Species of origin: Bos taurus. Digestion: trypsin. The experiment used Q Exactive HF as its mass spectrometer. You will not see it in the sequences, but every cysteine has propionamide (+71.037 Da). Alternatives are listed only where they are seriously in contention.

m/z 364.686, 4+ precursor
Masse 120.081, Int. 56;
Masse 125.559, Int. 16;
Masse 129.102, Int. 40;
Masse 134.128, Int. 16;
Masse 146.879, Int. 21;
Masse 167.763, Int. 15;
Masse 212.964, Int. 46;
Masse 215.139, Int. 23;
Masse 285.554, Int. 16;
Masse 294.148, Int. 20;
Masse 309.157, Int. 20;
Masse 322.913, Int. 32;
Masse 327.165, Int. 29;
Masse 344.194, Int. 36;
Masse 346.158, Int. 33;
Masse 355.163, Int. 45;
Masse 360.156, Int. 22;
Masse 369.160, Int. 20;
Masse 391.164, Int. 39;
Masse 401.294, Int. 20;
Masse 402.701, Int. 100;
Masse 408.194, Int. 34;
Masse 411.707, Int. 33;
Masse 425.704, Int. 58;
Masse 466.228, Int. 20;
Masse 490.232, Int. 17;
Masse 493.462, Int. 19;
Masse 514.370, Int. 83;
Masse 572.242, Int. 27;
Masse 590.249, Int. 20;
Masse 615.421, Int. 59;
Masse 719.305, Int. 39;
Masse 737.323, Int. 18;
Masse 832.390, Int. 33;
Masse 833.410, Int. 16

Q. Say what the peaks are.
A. 294.15 = y2 +M(+15.99)K, 408.19 = y3 +N, 590.25 = b4, 737.32 = b5 +F, 369.16 = b5++, 425.70 = b6++ +L, 129.10 = y1-H2O, 344.19 = y3-CH4SO, 391.16 = y3-NH3, 490.23 = y4-NH3, 572.24 = b4-H2O, 719.31 = b5-H2O, 360.16 = b5-H2O++, 832.39 = b6-H2O, 466.23 = b7-H2O++, 120.08 = imm. F

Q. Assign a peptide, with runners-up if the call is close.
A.
- EWHHFLVVNM(+15.99)K (99%)